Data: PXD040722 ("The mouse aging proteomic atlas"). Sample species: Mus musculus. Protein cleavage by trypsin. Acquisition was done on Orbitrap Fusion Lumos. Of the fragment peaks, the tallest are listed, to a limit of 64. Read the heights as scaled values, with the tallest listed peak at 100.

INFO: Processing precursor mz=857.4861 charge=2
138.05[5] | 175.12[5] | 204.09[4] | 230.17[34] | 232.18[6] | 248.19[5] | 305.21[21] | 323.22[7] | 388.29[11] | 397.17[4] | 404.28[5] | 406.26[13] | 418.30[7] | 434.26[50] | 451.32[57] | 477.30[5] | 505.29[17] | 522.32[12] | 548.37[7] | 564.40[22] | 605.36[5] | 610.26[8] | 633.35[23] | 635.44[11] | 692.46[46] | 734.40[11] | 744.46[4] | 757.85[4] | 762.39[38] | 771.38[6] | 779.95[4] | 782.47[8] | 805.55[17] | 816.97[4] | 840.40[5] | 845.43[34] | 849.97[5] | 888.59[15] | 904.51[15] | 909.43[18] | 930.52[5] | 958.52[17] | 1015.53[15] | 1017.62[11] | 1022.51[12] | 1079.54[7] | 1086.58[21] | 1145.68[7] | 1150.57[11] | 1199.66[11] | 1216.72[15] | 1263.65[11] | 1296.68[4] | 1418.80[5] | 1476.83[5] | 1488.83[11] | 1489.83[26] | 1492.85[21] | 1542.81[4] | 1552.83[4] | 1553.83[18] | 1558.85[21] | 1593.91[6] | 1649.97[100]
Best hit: [TMTpro]-EAQEM[Oxidation]IGALK[TMTpro]
Confidence in the match: 99%
Other possibilities: nothing close
Theoretical neutral mass: 1712.9628 Da; Matched intensity: 56%; Backbone bonds with an ion: 9 of 9; Protein match: Cytospin-A (Specc1l, Q2KN98); Protein positions: 530-539
Marked peaks:
138.05[5] [unassigned] | 175.12[5] [unassigned] | 204.09[4] [unassigned] | 230.17[34] [unassigned] | 232.18[6] [unassigned] | 248.19[5] [unassigned] | 305.21[21] [tag ion] | 323.22[7] [unassigned] | 388.29[11] [unassigned] | 397.17[4] [unassigned] | 404.28[5] [unassigned] | 406.26[13] [a_1] | 418.30[7] [unassigned] | 434.26[50] [b_1] | 451.32[57] [y_1] | 477.30[5] [a_2] | 505.29[17] [b_2] | 522.32[12] [unassigned] | 548.37[7] [unassigned] | 564.40[22] [y_2] | 605.36[5] [unassigned] | 610.26[8] [unassigned] | 633.35[23] [b_3] | 635.44[11] [y_3] | 692.46[46] [y_4] | 734.40[11] [a_4] | 744.46[4] [unassigned] | 757.85[4] [unassigned] | 762.39[38] [b_4] | 771.38[6] [unassigned] | 779.95[4] [unassigned] | 782.47[8] [unassigned] | 805.55[17] [y_5] | 816.97[4] [unassigned] | 840.40[5] [unassigned] | 845.43[34] [b_5-CH4SO] | 849.97[5] [unassigned] | 888.59[15] [y_6-CH4SO] | 904.51[15] [unassigned] | 909.43[18] [b_5] | 930.52[5] [unassigned] | 958.52[17] [b_6-CH4SO] | 1015.53[15] [b_7-CH4SO] | 1017.62[11] [y_7-CH4SO] | 1022.51[12] [b_6] | 1079.54[7] [b_7] | 1086.58[21] [b_8-CH4SO] | 1145.68[7] [unassigned] | 1150.57[11] [b_8] | 1199.66[11] [b_9-CH4SO] | 1216.72[15] [y_9-CH4SO] | 1263.65[11] [b_9] | 1296.68[4] [unassigned] | 1418.80[5] [unassigned] | 1476.83[5] [unassigned] | 1488.83[11] [unassigned] | 1489.83[26] [unassigned] | 1492.85[21] [unassigned] | 1542.81[4] [unassigned] | 1552.83[4] [unassigned] | 1553.83[18] [unassigned] | 1558.85[21] [unassigned] | 1593.91[6] [unassigned] | 1649.97[100] [unassigned]